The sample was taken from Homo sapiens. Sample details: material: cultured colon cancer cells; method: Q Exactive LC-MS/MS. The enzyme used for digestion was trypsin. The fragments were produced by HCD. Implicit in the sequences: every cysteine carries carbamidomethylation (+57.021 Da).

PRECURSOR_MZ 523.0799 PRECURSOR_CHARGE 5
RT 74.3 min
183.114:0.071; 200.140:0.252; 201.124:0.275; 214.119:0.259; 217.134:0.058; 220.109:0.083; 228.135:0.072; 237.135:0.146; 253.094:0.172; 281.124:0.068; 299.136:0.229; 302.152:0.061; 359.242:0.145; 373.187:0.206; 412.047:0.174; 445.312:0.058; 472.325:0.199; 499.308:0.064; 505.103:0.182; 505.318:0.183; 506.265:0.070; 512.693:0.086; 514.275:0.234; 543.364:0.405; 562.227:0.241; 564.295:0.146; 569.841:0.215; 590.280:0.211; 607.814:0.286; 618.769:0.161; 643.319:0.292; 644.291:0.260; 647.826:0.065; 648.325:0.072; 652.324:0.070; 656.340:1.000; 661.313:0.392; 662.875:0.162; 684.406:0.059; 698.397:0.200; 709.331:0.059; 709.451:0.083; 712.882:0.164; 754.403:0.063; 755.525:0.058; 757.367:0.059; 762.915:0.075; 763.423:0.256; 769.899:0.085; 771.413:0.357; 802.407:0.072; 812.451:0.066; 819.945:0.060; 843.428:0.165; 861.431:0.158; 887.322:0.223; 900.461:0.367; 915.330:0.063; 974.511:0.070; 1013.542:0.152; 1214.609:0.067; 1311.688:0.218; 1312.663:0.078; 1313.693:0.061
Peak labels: y_4 514.275 | y_5 +E 643.319 | y_6 +K 771.413 | y_7 +E 900.461 | y_8 +L 1013.542 | y_9(2+) +N 564.295 | y_10 +S 1214.609 | y_10(2+) 607.814 | y_11 +P 1311.688 | y_11(2+) 656.340 | y_12(2+) +L 712.882 | y_13(2+) +N 769.899 | b_5 590.280 | b_6 +A 661.313 | b_8 +LS 861.431 | b_9 +I 974.511 | y_11-NH3(2+) 647.826 | b_6-NH3 644.291 | b_7-NH3 757.367 | b_8-H2O 843.428 | int LS-H2O 183.114 | int NL-CO 200.140 | int LS 201.124 | int VN 214.119 | int NL 228.135 | int PSN-H2O 281.124 | int PSN 299.136 | int PFG 302.152 | int PFGA 373.187 | y_11-NH3(2+) iso1 648.325
First choice: KCPFGALSIVNLPSNLEKETTHR, very high
Mods: only the fixed ones
Elemental formula: C114H187N33O35S
Error: +1.6 ppm
Protein match: ATP-binding cassette sub-family E member 1 (ABCE1, P61221)
Residues: 64-86
Organism: Homo sapiens